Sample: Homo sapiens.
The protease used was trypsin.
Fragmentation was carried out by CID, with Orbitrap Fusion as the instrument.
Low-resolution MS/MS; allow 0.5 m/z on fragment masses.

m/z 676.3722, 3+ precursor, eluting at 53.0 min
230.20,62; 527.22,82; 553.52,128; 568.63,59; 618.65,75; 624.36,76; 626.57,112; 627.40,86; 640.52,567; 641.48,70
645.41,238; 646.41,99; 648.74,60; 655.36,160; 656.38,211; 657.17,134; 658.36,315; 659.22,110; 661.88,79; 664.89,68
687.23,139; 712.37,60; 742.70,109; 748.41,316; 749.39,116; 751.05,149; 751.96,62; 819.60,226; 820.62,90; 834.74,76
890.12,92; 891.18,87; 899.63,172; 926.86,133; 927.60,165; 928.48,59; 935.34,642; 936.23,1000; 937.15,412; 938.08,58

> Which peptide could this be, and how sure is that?
[TMT6plex]-C[Carbamidomethyl]HQGPIK[TMT6plex]PYQQGR
Estimated confidence: 0.99
Other candidates: none

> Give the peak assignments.
527.22 b2; 553.52 y7^2+; 640.52 b7^2+; 655.36 b3; 658.36 y9^2+; 687.23 y10^2+; 712.37 b4; 748.41 y6; 749.39 y6 13C; 751.05 y11^2+; 819.60 y12^2+; 834.74 b10^2+; 926.86 b12^2+

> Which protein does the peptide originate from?
Nuclear pore complex protein Nup153 (NUP153, P49790), residues 21 to 33.

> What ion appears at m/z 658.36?
The peak at m/z 658.36 is the ion y9^2+, which here means the last 9 residues (PIKPYQQGR), charge 2+.